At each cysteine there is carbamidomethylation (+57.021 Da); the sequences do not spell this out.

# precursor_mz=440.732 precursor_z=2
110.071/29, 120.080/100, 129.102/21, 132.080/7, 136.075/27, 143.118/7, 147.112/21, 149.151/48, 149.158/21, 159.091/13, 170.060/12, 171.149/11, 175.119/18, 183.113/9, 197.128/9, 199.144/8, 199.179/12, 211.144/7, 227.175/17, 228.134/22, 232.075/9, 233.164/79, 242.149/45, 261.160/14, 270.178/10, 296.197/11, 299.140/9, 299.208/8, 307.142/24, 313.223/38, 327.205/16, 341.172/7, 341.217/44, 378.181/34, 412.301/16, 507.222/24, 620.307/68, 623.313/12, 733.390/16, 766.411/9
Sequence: FLLEACK
Probability: 90%
Also possible: FLIEACK, probability 5%
These differ only by I and L, which have the same mass.
PTMs: only the fixed ones | Elemental formula: C40H65N9O11S | Backbone bonds with an ion: 6 of 6 | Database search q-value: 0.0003 | Measured neutral mass: 879.449 Da | Order not fixed by the main ion series: none
Interpreted peaks (first sequence): 120.080 immonium F, 129.102 y_1-18, 147.112 y_1, 199.179 internal LL-28, 227.175 internal LL, 232.075 internal AC, 233.164 a_2, 261.160 b_2, 307.142 y_2, 378.181 y_3, 507.222 y_4, 620.307 y_5, 733.390 y_6

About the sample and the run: Species sampled: Homo sapiens. The sample: material: retinal pigment epithelium, organelle-enriched fraction; clinical group: early AMD (Minnesota Grading System stage 2). The peptides come from proteins digested with trypsin. Instrument for these spectra: Orbitrap Fusion Lumos.